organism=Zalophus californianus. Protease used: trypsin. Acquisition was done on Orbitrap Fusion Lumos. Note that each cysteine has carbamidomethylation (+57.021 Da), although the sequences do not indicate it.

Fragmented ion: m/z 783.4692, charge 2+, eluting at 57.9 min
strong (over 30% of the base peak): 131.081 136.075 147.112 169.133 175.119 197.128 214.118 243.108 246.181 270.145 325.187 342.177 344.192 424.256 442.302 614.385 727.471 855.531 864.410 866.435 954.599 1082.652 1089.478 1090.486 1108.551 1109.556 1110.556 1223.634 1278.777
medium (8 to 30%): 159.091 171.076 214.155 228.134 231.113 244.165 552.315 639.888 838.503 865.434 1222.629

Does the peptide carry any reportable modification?
None.

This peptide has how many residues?
15 residues long.

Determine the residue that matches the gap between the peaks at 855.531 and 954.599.
The gap is 99.068, which matches valine (V), residue mass 99.068.

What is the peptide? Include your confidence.
* STVPVQVQLTAPVVK, probability 99%

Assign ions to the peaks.
ion	m/z
y1	147.11
b2-H2O	171.08
y2	246.18
b3-H2O	270.15
internal PVQ	325.19
internal VPVQ	424.26
y4	442.30
internal PVQVQ	552.32
y6	614.39
y12 2+	639.89
y7	727.47
y8-NH3	838.50
y8	855.53
y9	954.60
y10	1082.65
y12	1278.78

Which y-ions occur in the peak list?
y1, y2, y4, y6, y7, y8, y9, y10 and y12.

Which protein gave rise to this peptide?
Regulator of chromosome condensation (RCC1, A0A6J2AYR5), residues 192 to 206.

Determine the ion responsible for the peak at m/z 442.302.
The ion y4 gives the peak at m/z 442.302; it corresponds to the last 4 residues (PVVK), charge 1+.

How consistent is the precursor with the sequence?
Error +3.2 ppm vs. calculated m/z 783.4667.